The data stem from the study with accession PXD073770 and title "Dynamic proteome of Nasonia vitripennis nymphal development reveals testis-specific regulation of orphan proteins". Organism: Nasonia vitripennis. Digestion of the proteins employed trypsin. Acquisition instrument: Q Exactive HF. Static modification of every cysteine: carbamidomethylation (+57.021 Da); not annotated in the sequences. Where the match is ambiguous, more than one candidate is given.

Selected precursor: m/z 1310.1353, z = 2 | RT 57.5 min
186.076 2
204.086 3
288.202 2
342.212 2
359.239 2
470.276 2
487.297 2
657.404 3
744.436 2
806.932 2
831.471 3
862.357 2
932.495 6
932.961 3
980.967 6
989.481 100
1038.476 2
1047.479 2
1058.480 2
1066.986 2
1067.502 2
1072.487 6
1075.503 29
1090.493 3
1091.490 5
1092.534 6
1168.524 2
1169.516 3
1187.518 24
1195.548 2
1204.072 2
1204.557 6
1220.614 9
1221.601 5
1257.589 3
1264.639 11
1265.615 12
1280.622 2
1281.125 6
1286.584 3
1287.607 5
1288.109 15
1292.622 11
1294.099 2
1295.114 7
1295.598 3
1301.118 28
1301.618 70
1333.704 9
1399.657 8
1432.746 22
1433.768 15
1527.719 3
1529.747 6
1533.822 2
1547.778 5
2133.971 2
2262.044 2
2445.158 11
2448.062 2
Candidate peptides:
#1 LVAGEGDNCRDVIQCTSSGLQAIR (near certain, 99%)
Modified residues: only the fixed ones; Monoisotopic mass: 2618.2541 Da; Precursor mass error: +0.7 ppm; Explained intensity: 73%; Bond coverage: 16 of 23
Peak identities: [(288.202, "y2"), (342.212, "y3-NH3"), (359.239, "y3"), (470.276, "y4-NH3"), (487.297, "y4"), (657.404, "y6"), (744.436, "y7"), (831.471, "y8"), (980.967, "y17-NH3^2"), (989.481, "y17^2"), (1038.476, "y18-NH3^2"), (1058.480, "b20-NH3^2"), (1066.986, "b20^2"), (1072.487, "b10"), (1075.503, "y19^2"), (1092.534, "y10"), (1168.524, "y21^2"), (1169.516, "b11-H2O"), (1187.518, "b11"), (1195.548, "y22-NH3^2"), (1204.072, "y22^2"), (1220.614, "y11"), (1286.584, "b12"), (1301.118, "precursor-H2O^2"), (1301.618, "precursor-NH3^2"), (1333.704, "y12"), (1399.657, "b13"), (1432.746, "y13"), (1527.719, "b14"), (1529.747, "y14-H2O"), (1547.778, "y14"), (2262.044, "y20-NH3"), (2445.158, "b23")]